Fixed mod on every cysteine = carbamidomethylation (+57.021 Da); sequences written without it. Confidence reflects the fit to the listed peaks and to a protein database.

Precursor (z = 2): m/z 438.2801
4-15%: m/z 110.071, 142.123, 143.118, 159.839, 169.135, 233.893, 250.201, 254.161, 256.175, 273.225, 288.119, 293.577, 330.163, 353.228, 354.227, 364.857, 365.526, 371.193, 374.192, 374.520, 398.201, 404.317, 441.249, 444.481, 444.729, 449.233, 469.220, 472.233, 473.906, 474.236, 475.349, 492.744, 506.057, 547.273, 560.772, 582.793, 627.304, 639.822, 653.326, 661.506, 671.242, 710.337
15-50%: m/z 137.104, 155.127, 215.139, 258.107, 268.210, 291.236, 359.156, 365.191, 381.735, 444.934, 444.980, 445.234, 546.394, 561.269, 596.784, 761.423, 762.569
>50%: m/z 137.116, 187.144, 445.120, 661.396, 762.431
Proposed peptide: LTDAAIK[+8.0142]K[+8.0142]
Probability correct: 99%
Formula: C26[13C]12H70N6[15N]4O12
Precursor error: -0.2 ppm
Bond coverage: 7 of 7
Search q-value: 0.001
Protein match: Ribosome-recycling factor (frr, P0A807)
Location: 163-170
Protein's organism: Escherichia coli
Order taken from the database: none
Ion assignments: 137.116 (y_1-H2O), 155.127 (y_1), 187.144 (a_2), 215.139 (b_2), 258.107 (internal DAA), 273.225 (y_2-H2O), 288.119 (internal TDA), 291.236 (y_2), 330.163 (b_3), 359.156 (internal TDAA), 371.193 (internal DAAI), 381.735 (y_7++), 404.317 (y_3), 472.233 (b_5), 475.349 (y_4), 546.394 (y_5), 661.396 (y_6)

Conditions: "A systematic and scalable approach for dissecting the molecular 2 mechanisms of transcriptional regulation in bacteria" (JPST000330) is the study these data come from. Organism(s): Escherichia coli. Cleaved with trypsin. MS/MS on LTQ Orbitrap Elite, fragmentation by HCD.